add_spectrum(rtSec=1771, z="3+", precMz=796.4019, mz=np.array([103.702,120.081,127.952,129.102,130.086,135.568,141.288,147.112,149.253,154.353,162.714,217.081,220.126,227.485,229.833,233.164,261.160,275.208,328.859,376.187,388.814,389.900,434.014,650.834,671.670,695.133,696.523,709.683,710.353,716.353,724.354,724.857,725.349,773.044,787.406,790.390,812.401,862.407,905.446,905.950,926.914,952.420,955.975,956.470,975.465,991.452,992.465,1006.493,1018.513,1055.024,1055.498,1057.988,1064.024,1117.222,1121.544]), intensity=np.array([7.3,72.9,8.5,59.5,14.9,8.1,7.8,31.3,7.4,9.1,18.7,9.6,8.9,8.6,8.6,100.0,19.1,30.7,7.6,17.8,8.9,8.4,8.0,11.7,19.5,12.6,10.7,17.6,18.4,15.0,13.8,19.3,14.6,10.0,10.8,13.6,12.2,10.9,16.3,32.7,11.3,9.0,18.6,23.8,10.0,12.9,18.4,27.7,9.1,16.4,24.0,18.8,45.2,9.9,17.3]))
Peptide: FIDTTSKFGHGRFQTMEEKK - 0.90
Mods: none | Elemental formula: C106H163N29O32S | Monoisotopic mass: 2386.1740 Da | Precursor mass error: +4.1 ppm | Intensity explained: 63% | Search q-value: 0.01 | Organism: Homo sapiens | Neutral mass: 2386.184 Da | Order not fixed by the main ion series: F1-I2, S6-F8, G9-E17
Peaks accounted for:
| m/z | ion |
|---|---|
| 120.081 | immonium F |
| 129.102 | y1-H2O |
| 130.086 | y1-NH3 |
| 147.112 | y1 |
| 217.081 | internal-DT |
| 233.164 | a2 |
| 261.160 | b2 |
| 275.208 | y2 |
| 376.187 | b3 |
| 709.683 | y18^3 |
| 724.354 | y12^2 |
| 724.857 | y12^2+i |
| 790.390 | p-H2O^3 |
| 905.446 | y15^2 |
| 905.950 | y15^2+i |
| 955.975 | y16^2 |
| 956.470 | y16^2+i |
| 992.465 | b17^2 |
| 1006.493 | y17^2 |
| 1055.024 | y18-H2O^2 |
| 1055.498 | y18-NH3^2 |
| 1064.024 | y18^2 |

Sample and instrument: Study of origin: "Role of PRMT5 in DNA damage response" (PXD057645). The sample was taken from Homo sapiens. The sample: treatment: untreated. The digest was prepared with trypsin. Tandem mass spectra were obtained on Orbitrap Exploris 240 by means of HCD fragmentation.